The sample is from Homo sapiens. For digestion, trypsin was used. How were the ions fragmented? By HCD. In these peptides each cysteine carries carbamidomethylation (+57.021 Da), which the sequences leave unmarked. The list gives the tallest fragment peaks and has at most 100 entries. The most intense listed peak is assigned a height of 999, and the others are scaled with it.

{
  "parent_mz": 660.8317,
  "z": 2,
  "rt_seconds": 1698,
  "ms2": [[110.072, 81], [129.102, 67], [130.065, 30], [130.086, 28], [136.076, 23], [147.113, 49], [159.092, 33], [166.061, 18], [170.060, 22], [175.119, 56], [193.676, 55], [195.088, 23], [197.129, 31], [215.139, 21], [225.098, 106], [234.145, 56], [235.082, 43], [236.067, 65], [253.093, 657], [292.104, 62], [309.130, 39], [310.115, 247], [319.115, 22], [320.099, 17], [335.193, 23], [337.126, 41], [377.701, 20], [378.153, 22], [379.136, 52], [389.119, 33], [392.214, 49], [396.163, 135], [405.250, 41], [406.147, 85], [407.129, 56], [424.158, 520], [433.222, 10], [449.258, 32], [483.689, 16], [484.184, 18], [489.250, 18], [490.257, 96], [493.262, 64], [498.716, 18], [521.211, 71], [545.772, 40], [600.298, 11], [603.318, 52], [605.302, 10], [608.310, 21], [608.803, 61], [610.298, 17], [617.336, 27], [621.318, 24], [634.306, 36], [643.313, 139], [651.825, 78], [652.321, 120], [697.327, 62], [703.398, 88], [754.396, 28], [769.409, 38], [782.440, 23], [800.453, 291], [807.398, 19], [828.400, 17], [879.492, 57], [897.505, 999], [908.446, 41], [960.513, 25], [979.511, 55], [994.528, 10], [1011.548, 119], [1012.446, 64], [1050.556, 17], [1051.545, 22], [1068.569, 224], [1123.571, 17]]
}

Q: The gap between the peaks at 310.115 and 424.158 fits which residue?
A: The residue mass of asparagine (N) is 114.043, which matches the gap of 114.043.

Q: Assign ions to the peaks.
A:
147.113 → y1
234.145 → y2
335.193 → y3
392.214 → y4
493.262 → y5
703.398 → y7
800.453 → y8
897.505 → y9
449.258 → y9^2+
1011.548 → y10
1068.569 → y11
603.318 → y12^2+
253.093 → b2
310.115 → b3
424.158 → b4
521.211 → b5
828.400 → b8
129.102 → y1-H2O
130.086 → y1-NH3
782.440 → y8-H2O
879.492 → y9-H2O
994.528 → y10-NH3
1050.556 → y11-H2O
1051.545 → y11-NH3
235.082 → b2-H2O
292.104 → b3-H2O
406.147 → b4-H2O
407.129 → b4-NH3
225.098 → a2
396.163 → a4
651.825 → p-H2O^2+
652.321 → p-NH3^2+
195.088 → int HG
197.129 → int LT-H2O
215.139 → int LT
309.130 → int HGN
405.250 → int PPPL
110.072 → imm. H

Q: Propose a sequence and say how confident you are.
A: DHGNPPPLTGTSK
Probability: 99%

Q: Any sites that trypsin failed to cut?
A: No missed sites.

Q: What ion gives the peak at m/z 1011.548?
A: m/z: 1011.548 | Ion: y10 | Description: the last 10 residues (NPPPLTGTSK), charge 1+

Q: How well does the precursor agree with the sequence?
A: Referenced to the computed m/z of 660.8308, the error is +1.4 ppm.